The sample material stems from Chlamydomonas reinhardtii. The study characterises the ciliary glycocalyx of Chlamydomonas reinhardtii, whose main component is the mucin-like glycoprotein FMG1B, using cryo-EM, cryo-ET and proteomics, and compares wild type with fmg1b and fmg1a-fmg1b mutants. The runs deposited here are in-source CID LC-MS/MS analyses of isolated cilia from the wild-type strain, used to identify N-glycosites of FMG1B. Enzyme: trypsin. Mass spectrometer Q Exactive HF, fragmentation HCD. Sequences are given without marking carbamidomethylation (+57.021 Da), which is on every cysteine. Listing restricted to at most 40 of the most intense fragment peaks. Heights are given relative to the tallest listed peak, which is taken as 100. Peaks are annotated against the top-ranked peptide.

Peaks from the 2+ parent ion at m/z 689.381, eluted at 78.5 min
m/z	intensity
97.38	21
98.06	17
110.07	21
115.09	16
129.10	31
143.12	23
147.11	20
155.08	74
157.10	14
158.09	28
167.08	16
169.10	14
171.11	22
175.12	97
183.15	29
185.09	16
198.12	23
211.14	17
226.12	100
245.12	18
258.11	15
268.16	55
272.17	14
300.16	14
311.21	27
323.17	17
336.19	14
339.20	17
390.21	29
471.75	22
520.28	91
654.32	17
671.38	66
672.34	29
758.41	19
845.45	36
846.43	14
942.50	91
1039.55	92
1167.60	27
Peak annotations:
- 155.08: internal-PG
- 157.10: internal-PS-CO
- 158.09: y1-NH3
- 167.08: internal-PS-H2O
- 169.10: internal-AP
- 175.12: y1
- 183.15: a2
- 185.09: internal-PS
- 211.14: b2
- 226.12: internal-PGA
- 268.16: b3
- 311.21: a4
- 323.17: internal-PGAP
- 336.19: y7++
- 339.20: b4
- 471.75: y10++
- 520.28: y11++
- 671.38: y7
- 758.41: y8
- 845.45: y9
- 942.50: y10
- 1039.55: y11
- 1167.60: y13
Assignment: LPGAPPSSPGGALTR
Assignment confidence: 99%
Matched intensity: 74%
Protein match: Flagellar associated protein (CHLRE_05g245701v5, A0A2K3DS96)
Position in protein: 524-538
Protein's organism: Chlamydomonas reinhardtii
Measured neutral mass: 1376.747 Da